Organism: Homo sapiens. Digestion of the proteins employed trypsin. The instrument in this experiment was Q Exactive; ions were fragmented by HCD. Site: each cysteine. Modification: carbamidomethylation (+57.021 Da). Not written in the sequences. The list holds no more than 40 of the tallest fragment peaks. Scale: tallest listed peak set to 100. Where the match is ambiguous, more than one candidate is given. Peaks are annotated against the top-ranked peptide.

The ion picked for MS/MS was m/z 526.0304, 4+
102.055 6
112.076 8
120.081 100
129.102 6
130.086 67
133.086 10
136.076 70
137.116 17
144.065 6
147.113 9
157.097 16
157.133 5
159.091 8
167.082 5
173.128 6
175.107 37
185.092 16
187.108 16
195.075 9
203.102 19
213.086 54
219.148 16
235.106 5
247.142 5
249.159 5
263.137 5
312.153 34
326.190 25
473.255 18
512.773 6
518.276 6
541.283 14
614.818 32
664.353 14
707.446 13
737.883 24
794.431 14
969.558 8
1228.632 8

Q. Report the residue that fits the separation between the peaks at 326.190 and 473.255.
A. The observed gap, 147.065, agrees with the residue mass of phenylalanine (F), 147.068.

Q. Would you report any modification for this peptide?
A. Yes - a heavy SILAC label on R12 and a heavy SILAC label on K19.

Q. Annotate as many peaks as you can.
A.
326.190: y4+
473.255: y5+ +F
512.773: y9++
541.283: y10++ +G
1228.632: y11+ +F
614.818: y11++
664.353: y12++ +V
737.883: y13++ +F
794.431: y14++ +I
203.102: b2+ +TT
137.116: y1-H2O+
185.092: b2-H2O+
175.107: a2+
213.086: int PD
219.148: int FV-CO
247.142: int FV
312.153: int PDV
518.276: int FGFR[Label:13C(6)15N(4)]
120.081: imm F

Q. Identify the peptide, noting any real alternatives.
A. {"TTPDVIFVFGFR[Label:13C(6)15N(4)]THFGGGK[Label:13C(6)15N(2)]": "almost certain"}

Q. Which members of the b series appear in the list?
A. b2.